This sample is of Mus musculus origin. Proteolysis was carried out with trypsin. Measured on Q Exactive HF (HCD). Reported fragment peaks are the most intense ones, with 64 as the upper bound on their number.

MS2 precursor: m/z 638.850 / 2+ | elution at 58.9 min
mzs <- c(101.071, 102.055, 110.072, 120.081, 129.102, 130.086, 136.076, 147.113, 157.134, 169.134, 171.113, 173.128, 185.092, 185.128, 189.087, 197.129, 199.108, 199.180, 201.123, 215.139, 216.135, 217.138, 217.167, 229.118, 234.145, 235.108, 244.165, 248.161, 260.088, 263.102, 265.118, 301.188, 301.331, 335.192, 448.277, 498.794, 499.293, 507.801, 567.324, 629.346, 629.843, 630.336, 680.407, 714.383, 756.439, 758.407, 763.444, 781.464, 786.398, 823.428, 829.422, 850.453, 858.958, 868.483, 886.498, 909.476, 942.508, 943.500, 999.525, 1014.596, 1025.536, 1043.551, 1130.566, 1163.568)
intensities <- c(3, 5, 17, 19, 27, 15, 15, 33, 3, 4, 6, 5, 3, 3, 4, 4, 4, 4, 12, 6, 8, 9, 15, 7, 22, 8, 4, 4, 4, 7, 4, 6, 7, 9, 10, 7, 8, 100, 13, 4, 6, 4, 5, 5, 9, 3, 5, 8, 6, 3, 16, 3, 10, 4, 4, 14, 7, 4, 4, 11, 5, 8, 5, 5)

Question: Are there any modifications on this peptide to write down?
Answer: The answer is no.

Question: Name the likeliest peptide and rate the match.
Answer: FDPVRVDITSK
Match probability: 99%
Next best: none

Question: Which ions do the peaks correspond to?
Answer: 120.081 -> Imm-F | 129.102 -> y1-H2O | 130.086 -> y1-NH3 | 147.113 -> y1 | 169.134 -> int. PV-CO | 189.087 -> int. TS | 197.129 -> int. PV | 201.123 -> int. DI-CO | 215.139 -> int. IT | 216.135 -> y2-H2O | 229.118 -> int. DI | 234.145 -> y2 | 235.108 -> a2 | 263.102 -> b2 | 335.192 -> y3 | 448.277 -> y4 | 498.794 -> y9-H2O^2 | 499.293 -> y9-NH3^2 | 507.801 -> y9^2 | 567.324 -> int. PVRVD | 629.843 -> precursor-H2O^2 | 630.336 -> precursor-NH3^2 | 680.407 -> int. PVRVDI | 829.422 -> b7 | 942.508 -> b8 | 1014.596 -> y9 | 1025.536 -> b9-H2O | 1043.551 -> b9

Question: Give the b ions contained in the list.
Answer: b2, b7, b8 and b9.

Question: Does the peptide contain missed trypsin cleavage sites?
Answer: The number of missed sites is 1: after R5.

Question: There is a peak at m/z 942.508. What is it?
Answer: Peak at m/z 942.508, assigned b8: the first 8 residues (FDPVRVDI), charge 1+.

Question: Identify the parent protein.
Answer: Endoplasmic reticulum membrane protein complex subunit 7 (Emc7, Q9EP72), residues 104 to 114.